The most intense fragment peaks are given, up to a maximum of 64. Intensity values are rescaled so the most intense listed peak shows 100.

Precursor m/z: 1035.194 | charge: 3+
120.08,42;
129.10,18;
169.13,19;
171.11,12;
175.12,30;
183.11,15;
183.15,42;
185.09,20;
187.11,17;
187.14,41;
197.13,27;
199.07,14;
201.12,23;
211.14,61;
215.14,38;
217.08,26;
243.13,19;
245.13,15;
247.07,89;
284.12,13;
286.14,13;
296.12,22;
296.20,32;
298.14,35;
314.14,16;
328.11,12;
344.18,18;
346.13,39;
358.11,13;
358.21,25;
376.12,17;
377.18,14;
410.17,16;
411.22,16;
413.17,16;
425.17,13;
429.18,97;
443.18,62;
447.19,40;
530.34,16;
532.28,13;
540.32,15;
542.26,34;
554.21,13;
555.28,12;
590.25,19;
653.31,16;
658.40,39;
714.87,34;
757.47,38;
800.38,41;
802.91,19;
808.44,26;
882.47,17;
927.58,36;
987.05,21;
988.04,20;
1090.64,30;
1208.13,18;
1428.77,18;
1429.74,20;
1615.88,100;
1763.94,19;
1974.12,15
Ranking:
- MDVTIEPSEEPLFPADELYGIVGANLKR - 0.90
Modified residues: none | Monoisotopic mass: 3102.5584 Da | Backbone bonds with an ion: 11 of 27 | From protein: Methylcrotonoyl-CoA carboxylase beta chain, mitochondrial (Mccc2, Q3ULD5) | Position in protein: 300-327 | Protein's organism: Mus musculus | Observed mass: 3102.560 Da | Order not fixed by the main ion series: M1-D2, V3-T4, I5-E6, P7-E10, P11-F13, P14-L18, G20-I21, G23-A24, N25-K27
Labelled peaks: 120.08 -> F immonium, 175.12 -> y1, 247.07 -> b2, 284.12 -> int PAD, 296.12 -> int EPS-H2O, 314.14 -> int EPS, 344.18 -> int TIE, 358.21 -> int PLF, 413.17 -> int PADE, 429.18 -> b4-H2O, 443.18 -> int EPSE, 447.19 -> b4, 530.34 -> y4, 542.26 -> b5-H2O, 653.31 -> int PSEEPL, 658.40 -> y6, 757.47 -> y7, 808.44 -> y15²⁺, 927.58 -> y9, 987.05 -> y18²⁺, 1090.64 -> y10, 1208.13 -> y22²⁺, 1615.88 -> y15

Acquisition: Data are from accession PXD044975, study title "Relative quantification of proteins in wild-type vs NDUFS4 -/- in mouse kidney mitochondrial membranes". Sample: Mus musculus. Sample details: material: kidney mitochondrial membranes; genotype: wild type; health: healthy; time: age 4-5 weeks. Enzyme used for proteolysis: trypsin. Tandem mass spectra were obtained on Q Exactive HF by means of HCD fragmentation.